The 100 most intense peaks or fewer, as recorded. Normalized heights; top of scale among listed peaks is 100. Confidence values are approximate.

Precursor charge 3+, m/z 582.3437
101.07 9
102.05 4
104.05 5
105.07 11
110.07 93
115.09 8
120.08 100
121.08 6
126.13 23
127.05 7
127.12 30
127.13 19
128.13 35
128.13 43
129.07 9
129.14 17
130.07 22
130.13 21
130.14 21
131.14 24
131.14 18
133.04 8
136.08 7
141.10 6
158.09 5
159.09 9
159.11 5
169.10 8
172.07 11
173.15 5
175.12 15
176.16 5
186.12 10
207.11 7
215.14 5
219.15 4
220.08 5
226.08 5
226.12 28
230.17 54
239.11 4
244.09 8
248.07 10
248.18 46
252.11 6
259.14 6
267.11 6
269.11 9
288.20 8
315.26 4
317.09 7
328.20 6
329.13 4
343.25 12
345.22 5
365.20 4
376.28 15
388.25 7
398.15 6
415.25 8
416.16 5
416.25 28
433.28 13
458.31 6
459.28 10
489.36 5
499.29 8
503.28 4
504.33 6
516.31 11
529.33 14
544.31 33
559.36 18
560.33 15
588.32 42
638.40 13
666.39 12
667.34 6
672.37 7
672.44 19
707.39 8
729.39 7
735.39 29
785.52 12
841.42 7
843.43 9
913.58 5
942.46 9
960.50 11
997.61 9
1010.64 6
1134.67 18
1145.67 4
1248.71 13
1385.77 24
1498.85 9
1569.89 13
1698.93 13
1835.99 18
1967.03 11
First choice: (+229.16)-TQEFPQILTLIGR [0.99]
PTMs: a TMT 6/10/11-plex tag on the N-terminus
Molecular formula: C77[13C]4H134N19[15N]O22
Calculated monoisotopic mass: 1744.0086 Da
Precursor mass error: +0.4 ppm
Explained intensity: 45%
Bonds covered: 10 of 12
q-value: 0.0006
Organism: Homo sapiens
Measured neutral mass: 1744.009 Da
Order taken from the database: T1-Q2, I11-G12
Identified fragments:
| m/z | ion |
|---|---|
| 101.07 | Imm-Q |
| 102.05 | Imm-E |
| 120.08 | Imm-F |
| 121.08 | Imm-F M+1 |
| 126.13 | reporter ion |
| 127.12 | reporter ion |
| 127.13 | reporter ion |
| 128.13 | reporter ion |
| 128.13 | reporter ion |
| 129.14 | reporter ion |
| 130.13 | reporter ion |
| 130.14 | reporter ion |
| 131.14 | reporter ion |
| 131.14 | reporter ion |
| 158.09 | y1-NH3 |
| 175.12 | y1 |
| 230.17 | whole tag |
| 328.20 | y3-NH3 |
| 345.22 | y3 |
| 458.31 | y4 |
| 459.28 | b2 |
| 559.36 | y5 |
| 560.33 | a3 |
| 588.32 | b3 |
| 672.44 | y6 |
| 707.39 | a4 |
| 735.39 | b4 |
| 785.52 | y7 |
| 913.58 | y8 |
| 960.50 | b6 |
| 1010.64 | y9 |

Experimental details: The sample was taken from Homo sapiens. Recorded for this sample: material: esophageal biopsy; multiplexed: Barrett's esophagus, paired adjacent normal and non-Barrett's control biopsies. Proteolysis: trypsin. Instrument: Q Exactive HF-X. Note that fragments of known charge are reported as if singly charged.